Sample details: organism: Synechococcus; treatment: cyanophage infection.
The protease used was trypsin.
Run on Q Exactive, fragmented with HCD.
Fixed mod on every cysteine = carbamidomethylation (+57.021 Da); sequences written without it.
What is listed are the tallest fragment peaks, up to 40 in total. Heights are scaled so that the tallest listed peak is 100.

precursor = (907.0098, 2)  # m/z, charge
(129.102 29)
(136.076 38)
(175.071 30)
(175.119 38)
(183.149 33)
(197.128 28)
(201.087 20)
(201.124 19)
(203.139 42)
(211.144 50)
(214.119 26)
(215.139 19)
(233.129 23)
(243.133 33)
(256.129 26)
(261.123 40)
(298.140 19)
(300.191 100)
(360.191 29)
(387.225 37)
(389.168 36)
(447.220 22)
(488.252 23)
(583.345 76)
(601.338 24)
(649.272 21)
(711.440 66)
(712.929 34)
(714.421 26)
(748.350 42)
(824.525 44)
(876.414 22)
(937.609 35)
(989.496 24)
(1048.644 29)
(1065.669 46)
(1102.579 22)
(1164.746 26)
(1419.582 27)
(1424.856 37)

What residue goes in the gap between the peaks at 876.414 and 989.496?
The residue matching the gap of 113.082 is leucine or isoleucine (L/I), residue mass 113.084.

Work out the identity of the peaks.
mz,ion
136.076,immonium Y
175.071,b(2)
183.149,internal PL-CO
197.128,internal PV
203.139,y(2)
211.144,internal PL
233.129,internal PY-CO
256.129,b(3)-H2O
261.123,internal PY
300.191,y(3)
360.191,internal PYV
387.225,y(4)
389.168,b(4)
488.252,internal PYVQ
583.345,y(6)
601.338,internal PYVQL
711.440,y(7)
712.929,y(13) 2+
714.421,internal PYVQLL
748.350,b(7)
824.525,y(8)
876.414,b(8)
937.609,y(9)
989.496,b(9)
1048.644,y(10)-NH3
1065.669,y(10)
1102.579,b(10)
1164.746,y(11)
1424.856,y(13)

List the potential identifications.
1) SSVDPYVQLLKPVSPLA 0.99